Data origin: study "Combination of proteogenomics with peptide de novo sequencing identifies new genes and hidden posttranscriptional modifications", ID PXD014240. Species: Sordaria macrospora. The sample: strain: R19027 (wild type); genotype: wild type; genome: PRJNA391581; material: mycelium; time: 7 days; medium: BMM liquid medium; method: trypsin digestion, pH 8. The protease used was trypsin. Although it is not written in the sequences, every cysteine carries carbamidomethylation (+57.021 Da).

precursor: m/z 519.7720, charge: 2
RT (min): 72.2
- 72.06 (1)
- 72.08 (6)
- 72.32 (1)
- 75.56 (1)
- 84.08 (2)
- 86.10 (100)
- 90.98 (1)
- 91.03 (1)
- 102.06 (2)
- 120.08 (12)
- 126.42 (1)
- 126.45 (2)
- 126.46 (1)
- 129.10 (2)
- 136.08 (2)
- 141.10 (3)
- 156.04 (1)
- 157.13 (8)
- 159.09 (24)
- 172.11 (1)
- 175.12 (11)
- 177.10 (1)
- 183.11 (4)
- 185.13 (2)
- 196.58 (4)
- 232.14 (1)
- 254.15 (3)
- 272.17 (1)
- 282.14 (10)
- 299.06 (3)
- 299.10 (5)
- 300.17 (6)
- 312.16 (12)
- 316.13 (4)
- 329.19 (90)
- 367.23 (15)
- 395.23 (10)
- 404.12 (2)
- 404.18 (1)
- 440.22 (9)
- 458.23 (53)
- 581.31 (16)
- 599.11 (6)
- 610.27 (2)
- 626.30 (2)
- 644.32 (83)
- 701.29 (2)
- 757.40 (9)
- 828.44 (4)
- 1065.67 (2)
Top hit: [Gln->pyro-Glu]-QVALWEPGR
How sure: 0.99
Elemental formula: C48H71N13O13; Explained intensity: 89%; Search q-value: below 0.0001; Taxon: Sordaria macrospora; Precursor neutral mass: 1037.529 Da; Residues whose order the peaks leave open: Q1-V2
Marked peaks:
175.12,y1
232.14,y2
329.19,y3
458.23,y4
644.32,y5
757.40,y6
828.44,y7
282.14,b3
395.23,b4
581.31,b5
312.16,y3-NH3
440.22,y4-H2O
626.30,y5-H2O
183.11,a2
254.15,a3
367.23,a4
157.13,internal-AL-CO
185.13,internal-AL
272.17,internal-LW-CO
300.17,internal-LW
316.13,internal-WE
72.08,imm. V
86.10,imm. L/I
102.06,imm. E
159.09,imm. W